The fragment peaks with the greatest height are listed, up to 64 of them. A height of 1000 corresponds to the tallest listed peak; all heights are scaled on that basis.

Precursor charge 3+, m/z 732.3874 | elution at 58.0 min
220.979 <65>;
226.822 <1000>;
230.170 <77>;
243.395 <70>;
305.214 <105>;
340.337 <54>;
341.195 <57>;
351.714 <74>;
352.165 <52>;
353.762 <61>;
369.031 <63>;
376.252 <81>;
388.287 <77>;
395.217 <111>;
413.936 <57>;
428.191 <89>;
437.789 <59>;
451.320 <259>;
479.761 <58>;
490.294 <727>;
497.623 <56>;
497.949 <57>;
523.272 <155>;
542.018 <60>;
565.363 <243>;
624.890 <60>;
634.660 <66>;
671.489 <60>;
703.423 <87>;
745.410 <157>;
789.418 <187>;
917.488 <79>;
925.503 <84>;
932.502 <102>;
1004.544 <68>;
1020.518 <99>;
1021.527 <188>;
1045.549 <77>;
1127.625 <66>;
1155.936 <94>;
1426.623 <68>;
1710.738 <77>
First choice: [TMTpro]-SNPWQQFAETHNK[TMTpro], almost certain, 99%
Chemical formula: C86[13C]14H149N23[15N]4O28
Monoisotopic mass: 2194.1416 Da
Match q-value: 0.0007
Order taken from the database: S1-W4, F7-A8, E9-T10
Annotation: 451.320: y1, 565.363: y2, 351.714: y3²⁺, 932.502: y5, 789.418: b4, 917.488: b5, 1045.549: b6, 305.214: intact tag

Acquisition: The digest was prepared with trypsin. Mass spectrometer used: Orbitrap Fusion Lumos.